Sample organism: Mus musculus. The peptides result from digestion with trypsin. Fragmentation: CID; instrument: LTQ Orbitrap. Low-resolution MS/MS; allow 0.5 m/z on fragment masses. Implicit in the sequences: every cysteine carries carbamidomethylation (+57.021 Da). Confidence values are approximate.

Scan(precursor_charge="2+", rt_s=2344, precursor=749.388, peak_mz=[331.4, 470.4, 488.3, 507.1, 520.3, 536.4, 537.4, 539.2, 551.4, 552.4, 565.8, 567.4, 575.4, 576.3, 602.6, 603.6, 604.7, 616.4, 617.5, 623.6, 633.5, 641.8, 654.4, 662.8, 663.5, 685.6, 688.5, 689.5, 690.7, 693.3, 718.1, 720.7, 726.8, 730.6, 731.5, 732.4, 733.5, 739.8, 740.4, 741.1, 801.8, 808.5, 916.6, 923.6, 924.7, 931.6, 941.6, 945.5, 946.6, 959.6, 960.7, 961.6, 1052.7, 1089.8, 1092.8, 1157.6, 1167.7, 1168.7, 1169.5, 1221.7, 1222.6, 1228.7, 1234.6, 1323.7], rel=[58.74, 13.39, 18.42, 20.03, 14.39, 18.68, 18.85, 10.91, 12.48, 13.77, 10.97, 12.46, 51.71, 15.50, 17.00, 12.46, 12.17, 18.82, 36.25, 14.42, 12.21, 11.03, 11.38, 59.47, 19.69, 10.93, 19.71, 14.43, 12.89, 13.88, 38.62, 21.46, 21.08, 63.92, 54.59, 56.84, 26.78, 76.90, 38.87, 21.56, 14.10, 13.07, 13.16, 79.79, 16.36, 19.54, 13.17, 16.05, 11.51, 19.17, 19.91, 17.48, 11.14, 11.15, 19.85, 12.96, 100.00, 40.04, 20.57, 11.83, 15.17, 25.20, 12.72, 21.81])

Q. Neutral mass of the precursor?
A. Taking the proton mass 1.00728 off the m/z and then multiplying by 2 gives 1496.761 Da.

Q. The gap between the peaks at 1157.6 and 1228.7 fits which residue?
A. The step is 71.1; alanine (A) has residue mass 71.0 and matches it.

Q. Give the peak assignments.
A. 331.4: y3 | 567.4: b5 | 575.4: y5 | 576.3: y5 13C | 740.4: p-H2O^2 | 808.5: b8 | 923.6: b9 | 924.7: b9 13C | 931.6: y9 | 1052.7: b10 | 1157.6: y11 | 1167.7: b11 | 1168.7: b11 13C | 1228.7: y12 | 1323.7: b13

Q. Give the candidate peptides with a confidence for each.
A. LRAPEALGDEDGVR
Certainty: 99%

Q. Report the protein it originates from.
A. Josephin-2 (Josd2, Q9CR30), residues 143 to 156.

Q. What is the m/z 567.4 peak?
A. The ion observed at m/z 567.4 is b5. It represents the first 5 residues (LRAPE), charge 1+.